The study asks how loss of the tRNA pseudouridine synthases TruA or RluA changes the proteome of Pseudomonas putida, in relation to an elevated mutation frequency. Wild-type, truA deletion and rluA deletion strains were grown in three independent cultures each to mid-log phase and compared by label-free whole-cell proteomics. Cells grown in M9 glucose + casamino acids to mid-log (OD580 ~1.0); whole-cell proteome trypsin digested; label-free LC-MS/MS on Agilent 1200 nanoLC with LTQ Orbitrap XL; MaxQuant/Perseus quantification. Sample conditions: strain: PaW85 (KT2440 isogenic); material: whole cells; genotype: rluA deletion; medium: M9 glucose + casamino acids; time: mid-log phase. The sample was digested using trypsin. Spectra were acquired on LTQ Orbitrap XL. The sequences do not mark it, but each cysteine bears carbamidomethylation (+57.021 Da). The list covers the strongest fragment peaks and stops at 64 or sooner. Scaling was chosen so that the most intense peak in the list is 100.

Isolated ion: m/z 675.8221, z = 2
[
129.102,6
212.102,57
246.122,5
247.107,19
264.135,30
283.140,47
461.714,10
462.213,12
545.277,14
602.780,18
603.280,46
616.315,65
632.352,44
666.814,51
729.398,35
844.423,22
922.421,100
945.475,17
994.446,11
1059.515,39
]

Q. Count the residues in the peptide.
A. A total of 12 residues.

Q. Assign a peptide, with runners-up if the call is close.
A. QYNTDIANANAR - high, 99%

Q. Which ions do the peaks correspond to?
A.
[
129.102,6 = ?
212.102,57 = ?
246.122,5 = ?
247.107,19 = ?
264.135,30 = a2
283.140,47 = ?
461.714,10 = ?
462.213,12 = ?
545.277,14 = y5
602.780,18 = ?
603.280,46 = y11-NH3++
616.315,65 = y6
632.352,44 = ?
666.814,51 = parent-H2O++
729.398,35 = y7
844.423,22 = y8
922.421,100 = ?
945.475,17 = y9
994.446,11 = ?
1059.515,39 = y10
]

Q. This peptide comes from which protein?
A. Uricase/urate oxidase (puuD, Q88IA0), residues 378 to 389.

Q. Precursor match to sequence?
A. The calculated m/z comes out at 675.8235, for an error of -2.0 ppm.

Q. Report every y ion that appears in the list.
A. y5, y6, y7, y8, y9 and y10.

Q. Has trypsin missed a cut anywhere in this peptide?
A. There are none.